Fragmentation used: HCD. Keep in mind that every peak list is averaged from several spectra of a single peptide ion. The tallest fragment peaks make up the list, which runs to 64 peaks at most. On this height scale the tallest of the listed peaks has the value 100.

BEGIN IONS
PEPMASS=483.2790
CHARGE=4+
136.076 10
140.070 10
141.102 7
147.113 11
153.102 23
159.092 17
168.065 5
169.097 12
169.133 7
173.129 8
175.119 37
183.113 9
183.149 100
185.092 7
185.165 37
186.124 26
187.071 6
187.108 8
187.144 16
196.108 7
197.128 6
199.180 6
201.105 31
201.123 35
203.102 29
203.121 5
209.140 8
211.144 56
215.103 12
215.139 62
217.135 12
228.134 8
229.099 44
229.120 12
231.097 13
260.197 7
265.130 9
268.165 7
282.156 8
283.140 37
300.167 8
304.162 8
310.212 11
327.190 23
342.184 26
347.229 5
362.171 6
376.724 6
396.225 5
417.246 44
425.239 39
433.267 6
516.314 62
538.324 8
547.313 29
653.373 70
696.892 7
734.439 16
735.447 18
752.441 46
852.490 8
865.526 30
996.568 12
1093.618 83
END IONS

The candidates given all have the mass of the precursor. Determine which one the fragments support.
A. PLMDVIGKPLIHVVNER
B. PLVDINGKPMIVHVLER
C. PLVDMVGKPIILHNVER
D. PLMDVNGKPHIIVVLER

PLVDINGKPMIVHVLER (B). Matched ions (b and y): 5 for A, 18 for B, 5 for C and 7 for D.

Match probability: 99%
Labelled peaks: y1 (175.119), a2 (183.149), int. GK (186.124), int. VD-CO (187.108), int. PM-CO (201.105), int. DI-CO (201.123), b2 (211.144), int. VD (215.103), int. IN (228.134), int. PM (229.099), int. DI (229.120), int. NGK (300.167), y2 (304.162), b3 (310.212), y5++ (327.190), int. PMI (342.184), y6++ (376.724), y3 (417.246), b4 (425.239), y7++ (433.267), y4 (516.314), b5 (538.324), y9++ (547.313), y5 (653.373), y12++ (696.892), y6 (752.441), y7 (865.526), y8 (996.568), y9 (1093.618)